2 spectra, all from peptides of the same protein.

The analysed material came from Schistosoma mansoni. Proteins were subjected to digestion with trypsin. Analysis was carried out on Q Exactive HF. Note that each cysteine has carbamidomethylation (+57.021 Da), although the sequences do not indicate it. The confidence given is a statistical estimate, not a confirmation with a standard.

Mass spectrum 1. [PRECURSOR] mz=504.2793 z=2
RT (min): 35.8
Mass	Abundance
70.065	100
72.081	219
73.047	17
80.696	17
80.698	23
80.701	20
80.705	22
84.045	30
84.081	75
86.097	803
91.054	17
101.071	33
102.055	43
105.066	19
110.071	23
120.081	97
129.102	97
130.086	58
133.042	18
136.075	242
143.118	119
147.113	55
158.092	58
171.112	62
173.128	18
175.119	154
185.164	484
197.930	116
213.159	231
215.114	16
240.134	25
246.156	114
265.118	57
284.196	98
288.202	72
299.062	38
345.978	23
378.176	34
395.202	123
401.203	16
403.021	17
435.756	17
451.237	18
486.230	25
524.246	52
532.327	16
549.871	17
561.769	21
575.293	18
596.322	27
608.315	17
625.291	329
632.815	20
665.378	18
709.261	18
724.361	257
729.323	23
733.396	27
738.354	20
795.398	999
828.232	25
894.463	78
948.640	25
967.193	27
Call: IVAVTEYGR
Assignment confidence: 99%
Close rivals: none
Fragment assignments: 175.119 = y1, 395.202 = y3, 524.246 = y4, 625.291 = y5, 724.361 = y6, 795.398 = y7, 894.463 = y8, 213.159 = b2, 284.196 = b3, 158.092 = y1-NH3, 215.114 = y2-NH3, 378.176 = y3-NH3, 185.164 = a2, 143.118 = internal VA-CO, 171.112 = internal VA, 401.203 = internal AVTE, 72.081 = imm(V), 84.045 = imm(E-H2O), 86.097 = imm(L/I), 102.055 = imm(E), 136.075 = imm(Y)

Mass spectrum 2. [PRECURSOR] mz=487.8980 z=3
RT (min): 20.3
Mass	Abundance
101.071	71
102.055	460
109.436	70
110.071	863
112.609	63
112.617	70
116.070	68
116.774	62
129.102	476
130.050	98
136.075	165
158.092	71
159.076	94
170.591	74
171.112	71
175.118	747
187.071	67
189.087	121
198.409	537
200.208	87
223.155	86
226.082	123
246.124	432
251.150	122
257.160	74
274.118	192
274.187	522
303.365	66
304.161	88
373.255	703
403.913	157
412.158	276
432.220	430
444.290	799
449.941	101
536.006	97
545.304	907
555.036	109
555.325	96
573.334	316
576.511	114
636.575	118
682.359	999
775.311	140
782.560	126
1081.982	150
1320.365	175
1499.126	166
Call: GEKDSEENEAVVR
Assignment confidence: 99%
Close rivals: none
Fragment assignments: 175.118 = y1, 274.187 = y2, 373.255 = y3, 444.290 = y4, 573.334 = y5, 187.071 = b2, 775.311 = b7, 158.092 = y1-NH3, 257.160 = y2-NH3, 555.325 = y5-H2O, 159.076 = a2, 102.055 = imm(E)

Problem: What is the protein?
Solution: Serine/threonine kinase (A0A3Q0KQ72).